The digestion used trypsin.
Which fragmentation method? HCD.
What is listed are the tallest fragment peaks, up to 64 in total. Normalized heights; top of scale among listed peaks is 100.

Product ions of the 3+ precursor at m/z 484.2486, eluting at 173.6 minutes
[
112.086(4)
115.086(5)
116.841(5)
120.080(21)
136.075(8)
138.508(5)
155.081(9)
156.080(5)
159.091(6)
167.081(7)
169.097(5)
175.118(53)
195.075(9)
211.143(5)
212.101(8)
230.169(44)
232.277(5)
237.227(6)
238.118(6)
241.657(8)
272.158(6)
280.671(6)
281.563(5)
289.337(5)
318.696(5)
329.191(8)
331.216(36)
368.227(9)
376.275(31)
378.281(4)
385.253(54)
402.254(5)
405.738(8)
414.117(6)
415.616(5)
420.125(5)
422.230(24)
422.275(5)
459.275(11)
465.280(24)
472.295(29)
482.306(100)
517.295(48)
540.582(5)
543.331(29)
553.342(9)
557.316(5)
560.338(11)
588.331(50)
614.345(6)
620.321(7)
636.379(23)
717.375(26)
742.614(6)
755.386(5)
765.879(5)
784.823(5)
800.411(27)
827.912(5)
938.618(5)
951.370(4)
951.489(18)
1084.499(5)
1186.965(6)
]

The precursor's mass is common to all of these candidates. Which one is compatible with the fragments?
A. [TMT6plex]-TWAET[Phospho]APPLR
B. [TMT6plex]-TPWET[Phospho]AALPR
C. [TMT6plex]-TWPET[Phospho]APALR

It's A: [TMT6plex]-TWAET[Phospho]APPLR.

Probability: 0.99
Explained peaks:
y(1)	175.118
y(3)	385.253
y(4)	482.306
y(4)²⁺	241.657
y(5)	553.342
b(1)	331.216
b(2)	517.295
b(3)	588.331
b(4)	717.375
y(3)-NH3	368.227
y(4)-NH3	465.280
y(6)-H3PO4	636.379
y(6)-H3PO4²⁺	318.696
b(5)-H3PO4	800.411
a(3)	560.338
internal-AP	169.097
internal-PL	211.143
imm R-NH3	112.086
imm W	159.091
intact tag	230.169